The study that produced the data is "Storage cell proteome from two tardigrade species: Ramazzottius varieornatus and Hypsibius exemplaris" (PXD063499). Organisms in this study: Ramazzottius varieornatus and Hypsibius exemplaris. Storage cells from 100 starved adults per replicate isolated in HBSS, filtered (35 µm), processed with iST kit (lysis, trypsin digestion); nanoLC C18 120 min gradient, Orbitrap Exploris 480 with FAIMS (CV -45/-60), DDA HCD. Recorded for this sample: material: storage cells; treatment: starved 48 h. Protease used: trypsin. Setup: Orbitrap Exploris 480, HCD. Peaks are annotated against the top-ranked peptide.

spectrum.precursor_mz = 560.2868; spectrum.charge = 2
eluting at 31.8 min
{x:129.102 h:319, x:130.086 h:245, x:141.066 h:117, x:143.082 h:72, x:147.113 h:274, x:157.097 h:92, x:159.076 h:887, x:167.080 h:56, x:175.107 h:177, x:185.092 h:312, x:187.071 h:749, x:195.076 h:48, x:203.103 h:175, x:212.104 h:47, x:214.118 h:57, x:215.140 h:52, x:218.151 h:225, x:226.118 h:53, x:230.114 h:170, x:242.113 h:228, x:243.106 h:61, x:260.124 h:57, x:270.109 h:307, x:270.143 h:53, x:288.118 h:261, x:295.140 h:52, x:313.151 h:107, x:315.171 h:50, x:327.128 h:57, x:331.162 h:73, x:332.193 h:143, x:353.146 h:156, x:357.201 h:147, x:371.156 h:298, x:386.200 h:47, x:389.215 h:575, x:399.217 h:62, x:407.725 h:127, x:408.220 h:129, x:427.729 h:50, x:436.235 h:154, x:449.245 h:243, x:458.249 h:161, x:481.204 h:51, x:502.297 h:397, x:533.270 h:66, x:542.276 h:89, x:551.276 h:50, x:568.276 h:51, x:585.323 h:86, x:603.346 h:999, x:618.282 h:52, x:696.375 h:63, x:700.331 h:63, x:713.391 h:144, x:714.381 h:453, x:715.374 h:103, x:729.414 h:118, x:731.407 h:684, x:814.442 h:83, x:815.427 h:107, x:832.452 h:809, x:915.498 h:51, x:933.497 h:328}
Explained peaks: 129.10 -> y1-H2O, 130.09 -> y1-NH3, 147.11 -> y1, 159.08 -> a2, 175.11 -> int TT-CO, 185.09 -> int TT-H2O, 187.07 -> b2, 203.10 -> int TT, 212.10 -> int TQ-H2O, 215.14 -> int TL, 218.15 -> y2, 230.11 -> int TQ, 260.12 -> a3, 270.11 -> b3-H2O, 288.12 -> b3, 313.15 -> int TTQ-H2O, 331.16 -> int TTQ, 332.19 -> y3, 357.20 -> y7-H2O++, 371.16 -> b4-H2O, 389.22 -> y4, 407.73 -> y8-H2O++, 408.22 -> y8-NH3++, 458.25 -> y9-H2O++, 502.30 -> y5, 551.28 -> prec-H2O++, 603.35 -> y6, 713.39 -> y7-H2O, 714.38 -> y7-NH3, 731.41 -> y7, 814.44 -> y8-H2O, 815.43 -> y8-NH3, 832.45 -> y8, 915.50 -> y9-H2O, 933.50 -> y9
Assignment: DATTQTLGNAK 0.99
Mods: none; Elemental formula: C45H78N14O19; Precursor mass error: +2.0 ppm; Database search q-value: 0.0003; Protein match: LEA1 (RvY_18280-1, A0A1D1W554); Protein positions: 223-233; Neutral mass: 1118.559 Da; Stretches of unproven order: D1-A2